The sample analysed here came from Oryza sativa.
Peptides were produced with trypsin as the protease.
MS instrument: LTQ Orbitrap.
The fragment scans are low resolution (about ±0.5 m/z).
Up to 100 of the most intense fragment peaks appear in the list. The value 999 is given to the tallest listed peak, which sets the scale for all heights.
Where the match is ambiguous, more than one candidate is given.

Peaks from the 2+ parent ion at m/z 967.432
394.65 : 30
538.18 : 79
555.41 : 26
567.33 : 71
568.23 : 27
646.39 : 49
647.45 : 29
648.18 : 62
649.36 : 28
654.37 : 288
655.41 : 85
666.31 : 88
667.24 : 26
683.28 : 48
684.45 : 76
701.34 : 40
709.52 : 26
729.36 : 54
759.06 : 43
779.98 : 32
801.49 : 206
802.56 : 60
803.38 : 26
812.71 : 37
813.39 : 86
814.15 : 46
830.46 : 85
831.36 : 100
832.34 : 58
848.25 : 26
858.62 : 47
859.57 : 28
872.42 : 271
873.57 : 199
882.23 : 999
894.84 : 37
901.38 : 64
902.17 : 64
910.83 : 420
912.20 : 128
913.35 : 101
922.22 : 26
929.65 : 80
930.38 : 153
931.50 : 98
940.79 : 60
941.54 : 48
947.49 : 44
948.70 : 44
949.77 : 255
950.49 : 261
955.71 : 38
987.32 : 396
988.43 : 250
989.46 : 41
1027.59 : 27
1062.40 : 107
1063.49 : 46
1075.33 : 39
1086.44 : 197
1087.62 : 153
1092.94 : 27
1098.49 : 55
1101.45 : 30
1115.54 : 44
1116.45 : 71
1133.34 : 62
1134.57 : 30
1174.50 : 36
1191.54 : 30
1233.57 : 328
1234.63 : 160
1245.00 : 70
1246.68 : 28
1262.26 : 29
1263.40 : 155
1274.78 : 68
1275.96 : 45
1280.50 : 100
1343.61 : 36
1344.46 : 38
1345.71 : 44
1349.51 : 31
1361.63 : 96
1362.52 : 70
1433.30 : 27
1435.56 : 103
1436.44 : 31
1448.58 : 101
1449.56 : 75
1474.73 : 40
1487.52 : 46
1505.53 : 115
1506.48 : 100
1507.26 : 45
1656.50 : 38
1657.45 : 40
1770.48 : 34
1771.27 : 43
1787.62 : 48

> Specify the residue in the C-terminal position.
It is lysine (K).

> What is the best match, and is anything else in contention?
NGPC(+57.02)GSQFVDAFSC(+57.02)FLK
Chance of being right: 99%

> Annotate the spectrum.
y4+ at 567.33 | y4+ isotope at 568.23 | y5+ at 654.37 | y5+ isotope at 655.41 | b7-H2O+ at 683.28 | b7+ at 701.34 | y6+ at 801.49 | y6+ isotope at 802.56 | b8-H2O+ at 830.46 | b8-NH3+ at 831.36 | b8-NH3+ isotope at 832.34 | b8+ at 848.25 | y7+ at 872.42 | y15++ at 882.23 | y16++ at 910.83 | b9-NH3+ at 930.38 | b9-NH3+ isotope at 931.50 | b9+ at 947.49 | y8+ at 987.32 | y8+ isotope at 988.43 | b10+ at 1062.40 | b10+ isotope at 1063.49 | y9+ at 1086.44 | y9+ isotope at 1087.62 | b11-H2O+ at 1115.54 | b11-NH3+ at 1116.45 | b11+ at 1133.34 | y10+ at 1233.57 | y10+ isotope at 1234.63 | b12-NH3+ at 1263.40 | b12+ at 1280.50 | y11-H2O+ at 1343.61 | b13-H2O+ at 1349.51 | y11+ at 1361.63 | y11+ isotope at 1362.52 | y12+ at 1448.58 | y12+ isotope at 1449.56 | y13+ at 1505.53 | y13+ isotope at 1506.48 | b15-H2O+ at 1656.50 | b15-H2O+ isotope at 1657.45 | b16+ at 1787.62

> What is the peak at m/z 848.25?
That peak, m/z 848.25, is b8+: the first 8 residues (NGPCGSQF), charge 1+.

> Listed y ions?
y4, y5, y6, y7, y8, y9, y10, y11, y12, y13, y15 and y16.